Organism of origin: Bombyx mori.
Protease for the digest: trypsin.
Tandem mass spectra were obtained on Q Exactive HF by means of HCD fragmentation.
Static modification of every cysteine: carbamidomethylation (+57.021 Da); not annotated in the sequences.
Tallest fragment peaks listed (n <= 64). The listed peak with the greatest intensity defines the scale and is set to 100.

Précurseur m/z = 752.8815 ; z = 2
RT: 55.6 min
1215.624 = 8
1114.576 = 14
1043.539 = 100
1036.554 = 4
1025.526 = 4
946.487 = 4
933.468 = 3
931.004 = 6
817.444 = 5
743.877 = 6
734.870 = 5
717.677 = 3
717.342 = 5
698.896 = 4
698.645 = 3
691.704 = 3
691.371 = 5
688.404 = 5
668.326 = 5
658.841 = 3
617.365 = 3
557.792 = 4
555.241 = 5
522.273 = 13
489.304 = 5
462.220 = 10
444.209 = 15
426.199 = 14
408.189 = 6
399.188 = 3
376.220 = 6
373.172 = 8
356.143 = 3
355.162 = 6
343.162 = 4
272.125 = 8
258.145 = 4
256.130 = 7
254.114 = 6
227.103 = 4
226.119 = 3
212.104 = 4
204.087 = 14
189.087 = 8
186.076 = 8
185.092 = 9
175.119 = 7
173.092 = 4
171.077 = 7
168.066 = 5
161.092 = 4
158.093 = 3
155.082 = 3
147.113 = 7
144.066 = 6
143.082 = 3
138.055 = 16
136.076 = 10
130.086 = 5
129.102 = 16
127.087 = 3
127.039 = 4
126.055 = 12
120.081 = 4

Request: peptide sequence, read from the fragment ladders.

Given a precursor m/z of 752.8815 and a charge of 2+, the neutral mass equals 1503.748 Da.

Here is the y series, read from the C-terminus and starting from water plus a proton (19.018):
y1 147.113: +128.095 = K
y3 376.220: +229.107 = a gap that fits Q + T (order open)
y4 489.304: +113.084 = L/I
y5 617.365: +128.061 = Q
y6 688.404: +71.039 = A
y7 817.444: +129.040 = E
y8 946.487: +129.043 = E
y9 1043.539: +97.052 = P
y10 1114.576: +71.037 = A
y11 1215.624: +101.048 = T
What remains between the final y ion and the whole peptide (MH+)? 289.13 = a stretch of undetermined residues

b ladder, starting at 1.007 for a proton, read from the N-terminus:
b2 189.087: +188.080 = a gap that fits G + M, or S + T (order open)
b? 462.220: +273.133 = a gap that fits C(+57.02) + L/I (order open)

Joining the ladders at b 189.087 and y 1215.624: 101.05 = T

Together the steps give [188.080 Da]TTAPEEAQL[229.107 Da]K, with each open stretch written as its mass. Any L could be I.

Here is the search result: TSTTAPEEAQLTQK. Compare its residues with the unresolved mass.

188.080 = TS (calculated 188.080)
229.107 = TQ (calculated 229.106)
Its calculated mass is 1503.742 Da, and the precursor gives 1503.748.

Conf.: confident
Assigned peaks:
- 129.102: y1-H2O
- 130.086: y1-NH3
- 147.113: y1
- 155.082: internal TA-H2O
- 161.092: a2
- 171.077: b2-H2O
- 173.092: internal TA
- 189.087: b2
- 227.103: internal PE
- 258.145: y2-NH3
- 272.125: b3-H2O
- 356.143: internal PEE
- 373.172: b4-H2O
- 376.220: y3
- 399.188: internal TAPE
- 444.209: b5-H2O
- 462.220: b5
- 489.304: y4
- 522.273: y9 2+
- 555.241: internal PEEAQ
- 557.792: y10 2+
- 617.365: y5
- 658.841: y12 2+
- 668.326: internal PEEAQL
- 688.404: y6
- 743.877: parent-H2O 2+
- 817.444: y7
- 946.487: y8
- 1025.526: y9-H2O
- 1043.539: y9
- 1114.576: y10
- 1215.624: y11